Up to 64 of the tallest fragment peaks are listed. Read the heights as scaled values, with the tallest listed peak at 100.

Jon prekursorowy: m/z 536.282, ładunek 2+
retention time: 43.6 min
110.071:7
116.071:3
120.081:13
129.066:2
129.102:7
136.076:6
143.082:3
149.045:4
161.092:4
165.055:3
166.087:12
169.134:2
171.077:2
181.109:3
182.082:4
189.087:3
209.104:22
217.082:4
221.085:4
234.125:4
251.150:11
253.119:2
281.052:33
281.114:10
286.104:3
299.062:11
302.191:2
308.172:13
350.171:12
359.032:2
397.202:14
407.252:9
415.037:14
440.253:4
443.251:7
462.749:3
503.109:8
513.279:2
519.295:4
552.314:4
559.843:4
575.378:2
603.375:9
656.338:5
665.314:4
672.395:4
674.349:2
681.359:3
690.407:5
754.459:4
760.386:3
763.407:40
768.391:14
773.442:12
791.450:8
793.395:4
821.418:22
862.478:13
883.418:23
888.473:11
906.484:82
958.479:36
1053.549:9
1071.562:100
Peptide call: LHRPVSTDF
Certainty: 0.99
Mods: none | Theoretical neutral mass: 1070.5509 Da | Explained intensity: 51% | Backbone bonds with an ion: 7 of 8 | Organism: Homo sapiens | Stretches of unproven order: P4-V5
What each peak is: imm(H) at 110.071; imm(F) at 120.081; y1 at 166.087; b2 at 251.150; y2 at 281.114; b5^2+ at 302.191; b3 at 407.252; a5 at 575.378; b5 at 603.375; y6 at 665.314; b6-H2O at 672.395; b6 at 690.407; b7-H2O at 773.442; b7 at 791.450; y7 at 821.418; b8-H2O at 888.473; b8 at 906.484; y8 at 958.479; prec at 1071.562
Looks chimeric with: STDSETLRY, charge 2, m/z 536.25; its peaks: y1 at 182.082; b2 at 189.087; y4 at 552.314; y5 at 681.359; y6 at 768.391; y7 at 883.418

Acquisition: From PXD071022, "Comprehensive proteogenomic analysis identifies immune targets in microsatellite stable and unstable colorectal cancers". This one is from Homo sapiens. Recorded for this sample: material: primary tumor tissue (colon); clinical group: colorectal adenocarcinoma; extract: HLA class I peptides (W6/32 immunoprecipitation). Note that the peptides were measured with no protease digestion. The mass spectrometer used for acquisition was Orbitrap Ascend.